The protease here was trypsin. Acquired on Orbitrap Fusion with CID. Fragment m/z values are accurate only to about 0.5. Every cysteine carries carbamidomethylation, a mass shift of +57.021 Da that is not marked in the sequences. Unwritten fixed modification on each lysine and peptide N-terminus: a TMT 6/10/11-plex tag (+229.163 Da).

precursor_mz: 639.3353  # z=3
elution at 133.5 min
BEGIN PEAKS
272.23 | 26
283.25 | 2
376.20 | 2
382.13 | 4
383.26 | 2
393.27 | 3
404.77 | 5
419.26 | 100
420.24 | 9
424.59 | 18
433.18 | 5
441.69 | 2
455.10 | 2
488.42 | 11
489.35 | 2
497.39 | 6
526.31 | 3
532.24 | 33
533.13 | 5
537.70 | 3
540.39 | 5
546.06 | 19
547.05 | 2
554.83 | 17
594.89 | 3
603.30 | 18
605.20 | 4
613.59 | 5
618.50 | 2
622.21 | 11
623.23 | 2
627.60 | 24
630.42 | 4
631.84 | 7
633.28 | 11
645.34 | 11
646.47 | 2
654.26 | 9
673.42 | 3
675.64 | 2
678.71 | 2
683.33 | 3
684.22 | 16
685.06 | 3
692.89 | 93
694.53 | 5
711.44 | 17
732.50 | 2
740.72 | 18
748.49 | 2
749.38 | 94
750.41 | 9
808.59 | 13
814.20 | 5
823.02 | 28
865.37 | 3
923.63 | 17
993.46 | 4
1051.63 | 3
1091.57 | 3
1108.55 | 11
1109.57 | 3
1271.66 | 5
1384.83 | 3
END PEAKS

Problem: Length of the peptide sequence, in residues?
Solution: Peptide length = 14 residues.

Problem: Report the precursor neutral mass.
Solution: In daltons, 1914.984, from (m/z − 1.00728) × 3.

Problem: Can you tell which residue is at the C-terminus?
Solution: R (arginine).

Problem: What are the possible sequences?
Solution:
1) YFNGPGQDYLLFPR, probability 99%

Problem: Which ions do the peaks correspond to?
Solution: y3 at 419.26; b11++ at 749.38; b10++ at 692.89; y4 at 532.24; b12++ at 823.02; y2 at 272.23; b9-H2O++ or y5-H2O at 627.60; b8-H2O++ or y9-H2O++ at 546.06; y10++ at 603.30; b11-H2O++ at 740.72; y9++ or b8++ at 554.83; b4 at 711.44; y7 at 923.63; y6 or b5 at 808.59; prec-H2O+++ at 633.28; y5 at 645.34; b8 or y9 at 1108.55; b7-H2O++ at 488.42; b3 at 654.26; y3 isotope at 420.24; y11++ at 631.84; b7++ at 497.39; b2 at 540.39; y4 isotope at 533.13; b9 at 1271.66; b7 at 993.46; y8 at 1051.63; b1 at 393.27; b6 at 865.37; b10 at 1384.83; y8++ at 526.31; y5 isotope at 646.47